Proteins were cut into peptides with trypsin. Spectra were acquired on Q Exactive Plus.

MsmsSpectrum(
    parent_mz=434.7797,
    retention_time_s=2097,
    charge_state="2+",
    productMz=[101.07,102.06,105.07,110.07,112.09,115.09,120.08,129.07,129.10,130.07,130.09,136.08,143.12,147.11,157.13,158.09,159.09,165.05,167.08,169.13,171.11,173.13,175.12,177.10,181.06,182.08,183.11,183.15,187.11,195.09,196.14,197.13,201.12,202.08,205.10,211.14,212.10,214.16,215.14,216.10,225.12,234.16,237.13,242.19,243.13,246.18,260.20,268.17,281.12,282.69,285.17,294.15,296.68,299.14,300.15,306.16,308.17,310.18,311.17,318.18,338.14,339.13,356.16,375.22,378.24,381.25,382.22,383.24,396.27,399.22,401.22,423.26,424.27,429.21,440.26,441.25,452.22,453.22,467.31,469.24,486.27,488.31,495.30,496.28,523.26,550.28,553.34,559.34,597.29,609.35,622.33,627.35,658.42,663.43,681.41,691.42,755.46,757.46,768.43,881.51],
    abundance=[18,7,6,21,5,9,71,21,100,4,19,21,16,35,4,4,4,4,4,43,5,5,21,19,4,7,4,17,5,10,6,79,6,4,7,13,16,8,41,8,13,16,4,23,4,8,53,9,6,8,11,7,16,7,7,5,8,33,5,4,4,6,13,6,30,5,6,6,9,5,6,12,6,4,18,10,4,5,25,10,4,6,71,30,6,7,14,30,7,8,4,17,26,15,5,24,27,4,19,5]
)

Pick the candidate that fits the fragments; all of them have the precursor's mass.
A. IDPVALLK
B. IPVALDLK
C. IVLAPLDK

B fits best. The number of matched b and y ions is 6 for A, 11 for B and 4 for C.

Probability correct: 99%
Matched peaks: 147.11 is y1; 260.20 is y2; 375.22 is y3; 488.31 is y4; 559.34 is y5; 658.42 is y6; 755.46 is y7; 378.24 is y7^2; 211.14 is b2; 381.25 is b4; 609.35 is b6; 129.10 is y1-H2O; 130.09 is y1-NH3; 242.19 is y2-H2O; 183.15 is a2